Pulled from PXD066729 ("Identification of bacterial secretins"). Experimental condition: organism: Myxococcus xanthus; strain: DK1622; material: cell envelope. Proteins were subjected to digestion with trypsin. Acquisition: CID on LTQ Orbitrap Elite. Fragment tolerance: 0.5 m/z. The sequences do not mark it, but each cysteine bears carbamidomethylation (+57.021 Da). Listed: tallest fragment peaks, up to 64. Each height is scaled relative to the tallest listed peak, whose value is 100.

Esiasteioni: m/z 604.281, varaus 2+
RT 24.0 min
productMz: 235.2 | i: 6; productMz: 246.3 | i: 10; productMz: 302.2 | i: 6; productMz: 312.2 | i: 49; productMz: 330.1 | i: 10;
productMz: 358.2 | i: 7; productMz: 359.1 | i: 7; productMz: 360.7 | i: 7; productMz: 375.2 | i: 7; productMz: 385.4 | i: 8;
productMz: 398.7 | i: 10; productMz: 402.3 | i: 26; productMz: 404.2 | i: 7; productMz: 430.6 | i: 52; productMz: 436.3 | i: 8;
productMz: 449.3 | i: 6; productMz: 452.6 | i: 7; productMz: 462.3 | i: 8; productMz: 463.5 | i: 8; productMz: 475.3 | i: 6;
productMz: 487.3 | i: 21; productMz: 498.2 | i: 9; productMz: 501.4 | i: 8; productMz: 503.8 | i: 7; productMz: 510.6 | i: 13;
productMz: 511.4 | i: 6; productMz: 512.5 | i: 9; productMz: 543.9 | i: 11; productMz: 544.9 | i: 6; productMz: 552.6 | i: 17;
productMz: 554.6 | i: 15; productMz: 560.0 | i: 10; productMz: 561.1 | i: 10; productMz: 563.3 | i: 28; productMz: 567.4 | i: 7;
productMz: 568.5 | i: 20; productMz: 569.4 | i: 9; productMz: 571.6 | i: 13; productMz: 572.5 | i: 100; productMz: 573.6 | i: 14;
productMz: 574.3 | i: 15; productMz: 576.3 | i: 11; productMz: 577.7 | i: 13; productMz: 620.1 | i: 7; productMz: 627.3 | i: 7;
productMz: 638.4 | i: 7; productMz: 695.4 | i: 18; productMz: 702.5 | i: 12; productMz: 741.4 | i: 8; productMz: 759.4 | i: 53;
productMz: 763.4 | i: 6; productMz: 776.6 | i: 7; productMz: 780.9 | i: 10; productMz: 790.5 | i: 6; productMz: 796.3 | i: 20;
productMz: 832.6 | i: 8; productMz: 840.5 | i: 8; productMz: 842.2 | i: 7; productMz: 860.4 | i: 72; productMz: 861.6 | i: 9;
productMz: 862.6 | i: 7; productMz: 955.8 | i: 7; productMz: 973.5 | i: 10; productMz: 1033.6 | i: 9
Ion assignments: 312.2 -> y(2) +HR | 498.2 -> y(4) +AD | 702.5 -> y(6) +GM[Oxidation] | 759.4 -> y(7) +G | 860.4 -> y(8) +T | 430.6 -> y(8) 2+ | 973.5 -> y(9) +I | 487.3 -> y(9) 2+ | 235.2 -> b(2) +FS | 449.3 -> b(4) +IT | 563.3 -> b(6) +GG | 1033.6 -> b(10) | 627.3 -> y(5)-H2O | 741.4 -> y(7)-H2O | 763.4 -> b(8)-H2O
Rank 1: FSITGGM[Oxidation]ADHR
Probability correct: 99%
Close rivals: none close
Mods: oxidation on M7
Theoretical neutral mass: 1206.5452 Da
Bond coverage: 8 of 10
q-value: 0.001
Stretches of unproven order: F1-S2, A8-D9